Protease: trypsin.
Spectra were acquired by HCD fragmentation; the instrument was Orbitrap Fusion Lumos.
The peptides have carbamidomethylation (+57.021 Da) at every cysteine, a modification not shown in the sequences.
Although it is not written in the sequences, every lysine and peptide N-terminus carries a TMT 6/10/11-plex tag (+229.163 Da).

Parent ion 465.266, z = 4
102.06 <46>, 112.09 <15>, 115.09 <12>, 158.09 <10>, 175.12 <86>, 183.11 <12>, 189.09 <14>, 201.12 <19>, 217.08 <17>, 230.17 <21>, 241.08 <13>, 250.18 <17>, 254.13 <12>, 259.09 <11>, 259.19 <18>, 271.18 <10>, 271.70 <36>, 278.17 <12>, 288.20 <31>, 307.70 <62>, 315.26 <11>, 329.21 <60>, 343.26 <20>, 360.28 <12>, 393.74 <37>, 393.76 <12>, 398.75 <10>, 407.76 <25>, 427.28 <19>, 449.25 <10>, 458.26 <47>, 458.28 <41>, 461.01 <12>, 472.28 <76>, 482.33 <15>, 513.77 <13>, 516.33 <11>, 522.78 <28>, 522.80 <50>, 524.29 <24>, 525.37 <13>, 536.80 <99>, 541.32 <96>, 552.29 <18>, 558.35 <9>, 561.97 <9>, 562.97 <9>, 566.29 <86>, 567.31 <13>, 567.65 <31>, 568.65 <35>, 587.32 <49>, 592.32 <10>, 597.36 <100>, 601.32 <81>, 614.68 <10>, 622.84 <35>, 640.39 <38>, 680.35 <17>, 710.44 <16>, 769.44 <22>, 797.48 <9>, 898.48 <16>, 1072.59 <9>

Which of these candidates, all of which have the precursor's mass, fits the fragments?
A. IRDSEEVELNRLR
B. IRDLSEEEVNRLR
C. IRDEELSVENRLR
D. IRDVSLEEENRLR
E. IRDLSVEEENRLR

Candidate B.

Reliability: almost certain, 99%
Fragment matches: 102.06 [Imm-E] | 112.09 [Imm-R-NH3] | 158.09 [y1-NH3] | 175.12 [y1] | 183.11 [int(LS-H2O)] | 189.09 [int(SE-CO)] | 201.12 [int(LS)] | 217.08 [int(SE)] | 230.17 [intact tag] | 241.08 [int(EE-H2O)] | 250.18 [b2++] | 259.09 [int(EE)] | 271.18 [y2-NH3] | 288.20 [y2] | 307.70 [b3++] | 315.26 [a1] | 329.21 [y5++] | 343.26 [b1] | 393.74 [y6++] | 398.75 [b5-H2O++] | 407.76 [b5++] | 427.28 [y3-NH3] | 449.25 [y7-H2O++] | 458.26 [y7++] | 461.01 [precursor-NH3++++] | 472.28 [b6++] | 482.33 [b2-NH3] | 513.77 [y8-H2O++] | 522.78 [y8++] | 524.29 [b11+++] | 536.80 [b7++] | 541.32 [y4-NH3] | 558.35 [y4] | 566.29 [y9++] | 592.32 [b8-H2O++] | 597.36 [b3-NH3] | 601.32 [b8++] | 622.84 [y10++] | 640.39 [y5-NH3] | 680.35 [y11++] | 710.44 [b4-NH3] | 769.44 [y6-NH3] | 797.48 [b5-NH3] | 898.48 [y7-NH3] | 1072.59 [b7]